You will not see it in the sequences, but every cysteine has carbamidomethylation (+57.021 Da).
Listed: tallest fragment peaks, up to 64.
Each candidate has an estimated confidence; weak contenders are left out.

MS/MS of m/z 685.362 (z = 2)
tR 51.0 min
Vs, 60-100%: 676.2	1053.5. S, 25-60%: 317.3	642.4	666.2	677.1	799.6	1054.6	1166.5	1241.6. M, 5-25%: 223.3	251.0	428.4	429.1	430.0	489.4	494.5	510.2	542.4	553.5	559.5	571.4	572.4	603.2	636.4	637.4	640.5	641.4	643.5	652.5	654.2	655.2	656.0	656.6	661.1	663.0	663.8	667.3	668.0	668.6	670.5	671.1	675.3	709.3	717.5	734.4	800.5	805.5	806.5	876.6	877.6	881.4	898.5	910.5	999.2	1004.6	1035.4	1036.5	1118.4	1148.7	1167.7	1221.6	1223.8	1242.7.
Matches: {"KGGQTVYFGDIGK": "near certain, 99%"}
Theoretical neutral mass: 1368.7038 Da
Matched intensity: 55%
From protein: Protein SNQ2 (SNQ2, P32568)
Residues: 1069-1081
Species: Saccharomyces cerevisiae
Neutral mass: 1368.709 Da
Residues whose order the peaks leave open: G2-T5, G9-D10
Annotation:
- 317.3: y3
- 489.4: y5
- 553.5: b6-H2O
- 571.4: b6
- 572.4: b6 13C
- 636.4: y6
- 637.4: y6 13C
- 676.2: parent-H2O(2+)
- 717.5: b7-NH3
- 734.4: b7
- 799.6: y7
- 800.5: y7 13C
- 881.4: b8 or y8-NH3
- 898.5: y8
- 910.5: a9
- 1035.4: b10-H2O
- 1036.5: b10-NH3
- 1053.5: b10
- 1054.6: b10 13C
- 1148.7: b11-H2O
- 1166.5: b11
- 1167.7: b11 13C
- 1223.8: b12
- 1241.6: y12
- 1242.7: y12 13C

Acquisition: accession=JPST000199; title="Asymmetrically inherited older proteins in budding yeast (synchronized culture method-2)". The origin of the sample is Saccharomyces cerevisiae. The peptides result from digestion with trypsin. The measurements were made on LTQ Orbitrap. Fragment masses are of low resolution, good to about 0.5 m/z.